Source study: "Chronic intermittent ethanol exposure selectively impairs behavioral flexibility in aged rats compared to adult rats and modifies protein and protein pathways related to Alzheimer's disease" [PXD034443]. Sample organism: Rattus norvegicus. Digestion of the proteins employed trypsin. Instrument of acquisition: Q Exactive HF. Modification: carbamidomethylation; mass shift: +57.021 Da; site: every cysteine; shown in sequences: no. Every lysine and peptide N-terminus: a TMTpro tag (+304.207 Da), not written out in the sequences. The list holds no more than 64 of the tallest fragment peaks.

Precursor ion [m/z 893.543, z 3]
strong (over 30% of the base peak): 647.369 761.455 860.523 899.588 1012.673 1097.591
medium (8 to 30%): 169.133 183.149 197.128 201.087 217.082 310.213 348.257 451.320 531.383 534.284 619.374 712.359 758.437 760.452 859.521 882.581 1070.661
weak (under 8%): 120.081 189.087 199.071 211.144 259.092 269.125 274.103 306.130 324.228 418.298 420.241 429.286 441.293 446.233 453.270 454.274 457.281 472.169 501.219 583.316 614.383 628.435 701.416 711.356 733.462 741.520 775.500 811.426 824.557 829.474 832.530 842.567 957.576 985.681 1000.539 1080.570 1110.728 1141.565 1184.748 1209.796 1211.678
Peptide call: ILPLTGIPVLFLPGNAGSYK (firm, 99%)
Modified residues: only the fixed ones | Chemical formula: C116[13C]14H210N24[15N]4O31 | Calculated mass: 2677.6068 Da | Intensity explained: 34% | Bonds covered: 14 of 19 | Order taken from the database: P8-L12, G14-N15
Peak assignments: 451.320 -> y1, 614.383 -> y2, 701.416 -> y3, 758.437 -> y4, 829.474 -> y5, 1000.539 -> y7, 1097.591 -> y8, 418.298 -> b1, 531.383 -> b2, 628.435 -> b3, 741.520 -> b4, 842.567 -> b5, 899.588 -> b6, 1012.673 -> b7, 1080.570 -> y8-17, 824.557 -> b5-18, 269.125 -> internal PGN, 310.213 -> internal IPV, 324.228 -> internal LPL, 457.281 -> internal PVLF, 120.081 -> Imm-F
Probable second peptide in the scan: DNLIVPILEEEVQNSVSGESEA/3 at m/z 892.46, with 306.130 -> y3, 534.284 -> b2, 647.369 -> b3, 760.452 -> b4, 859.521 -> b5